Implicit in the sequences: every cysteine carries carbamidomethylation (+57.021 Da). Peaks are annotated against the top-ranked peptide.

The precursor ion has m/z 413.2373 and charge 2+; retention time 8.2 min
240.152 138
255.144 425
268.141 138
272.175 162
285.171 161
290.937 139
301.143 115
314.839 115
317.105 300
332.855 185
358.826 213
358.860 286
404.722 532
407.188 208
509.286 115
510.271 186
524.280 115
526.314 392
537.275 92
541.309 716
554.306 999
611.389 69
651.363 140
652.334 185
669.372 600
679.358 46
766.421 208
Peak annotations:
mz,ion
554.306,b5
541.309,y5
669.372,y6
404.722,prec-NH3++
255.144,y2-NH3
526.314,a5
652.334,y6-NH3
272.175,y2
285.171,b2
651.363,b6
268.141,b2-NH3
524.280,y5-NH3
537.275,b5-NH3
ID: RQPTAPR (confidence 90%)
Chemical formula: C34H60N14O10 | Precursor mass error: -2.0 ppm | Share of listed intensity explained: 67% | Bond coverage: 4 of 6 | Protein match: Large ribosomal subunit protein eL21 (rpl21, A0A060XSL9)

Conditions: Sample from Oncorhynchus mykiss. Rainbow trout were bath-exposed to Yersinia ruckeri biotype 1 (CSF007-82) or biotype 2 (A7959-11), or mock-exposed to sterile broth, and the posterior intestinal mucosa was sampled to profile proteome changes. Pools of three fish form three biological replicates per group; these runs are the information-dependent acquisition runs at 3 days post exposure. The sample: material: posterior intestinal mucosa; treatment: Yersinia ruckeri biotype 1 (CSF007-82) bath exposure; time: 3 days post exposure; extract: FASP tryptic digest. Protease used: trypsin. Mass spectrometer used: TripleTOF 5600.